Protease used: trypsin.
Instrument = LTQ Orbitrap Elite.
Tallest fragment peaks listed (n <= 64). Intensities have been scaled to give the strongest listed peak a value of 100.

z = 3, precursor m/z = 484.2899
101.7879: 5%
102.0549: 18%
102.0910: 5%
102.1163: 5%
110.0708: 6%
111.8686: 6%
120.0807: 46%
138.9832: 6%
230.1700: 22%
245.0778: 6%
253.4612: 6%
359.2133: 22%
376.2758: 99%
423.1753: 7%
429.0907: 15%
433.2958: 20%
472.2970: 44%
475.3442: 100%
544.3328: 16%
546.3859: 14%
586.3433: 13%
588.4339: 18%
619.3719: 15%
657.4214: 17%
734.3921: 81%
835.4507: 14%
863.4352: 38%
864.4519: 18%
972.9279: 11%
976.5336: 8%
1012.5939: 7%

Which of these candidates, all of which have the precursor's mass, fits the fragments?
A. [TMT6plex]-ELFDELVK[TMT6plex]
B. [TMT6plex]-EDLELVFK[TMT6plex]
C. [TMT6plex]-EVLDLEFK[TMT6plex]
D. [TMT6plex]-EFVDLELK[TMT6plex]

Selected: A, [TMT6plex]-ELFDELVK[TMT6plex]. Match counts for b and y ions: 8 for A, 2 for B, 2 for C and 2 for D.

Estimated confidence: confident
Ions assigned: imm E 102.0549, imm F 120.0807, tag ion 230.1700, internal-DE 245.0778, b1 359.2133, y1 376.2758, b2 472.2970, y2 475.3442, y3 588.4339, b3 619.3719, b4 734.3921, b5 863.4352